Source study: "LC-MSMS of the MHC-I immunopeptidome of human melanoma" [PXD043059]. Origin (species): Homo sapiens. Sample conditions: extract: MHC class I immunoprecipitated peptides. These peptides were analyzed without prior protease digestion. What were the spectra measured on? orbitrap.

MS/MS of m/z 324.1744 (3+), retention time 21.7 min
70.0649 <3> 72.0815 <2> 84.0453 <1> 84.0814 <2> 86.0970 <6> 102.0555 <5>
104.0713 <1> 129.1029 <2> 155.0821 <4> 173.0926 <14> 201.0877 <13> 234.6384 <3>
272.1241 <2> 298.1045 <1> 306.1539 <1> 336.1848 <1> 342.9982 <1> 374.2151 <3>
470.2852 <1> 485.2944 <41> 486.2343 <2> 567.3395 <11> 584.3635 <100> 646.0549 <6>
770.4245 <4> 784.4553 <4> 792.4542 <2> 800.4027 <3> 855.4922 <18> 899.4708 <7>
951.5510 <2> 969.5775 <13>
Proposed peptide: AEADPRRGV
Posterior probability: 0.95
Other contenders: nothing close
Modified residues: none
Theoretical neutral mass: 969.4992 Da
Precursor error: +2.2 ppm
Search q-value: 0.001
Protein: Histone-lysine N-methyltransferase NSD2 (NSD2, O96028)
Residues: 427-435
Organism: Homo sapiens
Matched peaks: 584.3635 -> y5, 173.0926 -> a2, 201.0877 -> b2, 567.3395 -> y5-NH3, 899.4708 -> y8, 102.0555 -> imm E, 770.4245 -> y7, 70.0649 -> imm P, 72.0815 -> imm V, 272.1241 -> b3, 84.0453 -> imm E-H2O, 470.2852 -> y4-NH3